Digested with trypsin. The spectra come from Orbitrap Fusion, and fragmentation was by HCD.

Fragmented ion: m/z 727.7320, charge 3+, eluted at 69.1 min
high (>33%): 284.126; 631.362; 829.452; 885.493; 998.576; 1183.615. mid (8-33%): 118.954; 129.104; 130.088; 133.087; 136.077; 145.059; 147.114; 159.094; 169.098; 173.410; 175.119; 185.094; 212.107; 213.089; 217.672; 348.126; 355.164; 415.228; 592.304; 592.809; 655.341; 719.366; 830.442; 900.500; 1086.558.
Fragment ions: y1 (147.114) | y8 (829.452) | y8^2 (415.228) | y9 (900.500) | y11 (1086.558) | y12 (1183.615) | y12^2 (592.304) | b8 (885.493) | b9 (998.576) | y1-18 (129.104) | y1-17 (130.088) | int PDA (284.126) | int PDAA (355.164) | y12^2 13C (592.809)
Assignment: VKENFPGLLPDAAPNVSDVAK, probability 90%
PTMs: none | Elemental formula: C98H157N25O31 | Calculated mass: 2180.1477 Da | Precursor error: +12.1 ppm | Bonds covered: 6 of 20 | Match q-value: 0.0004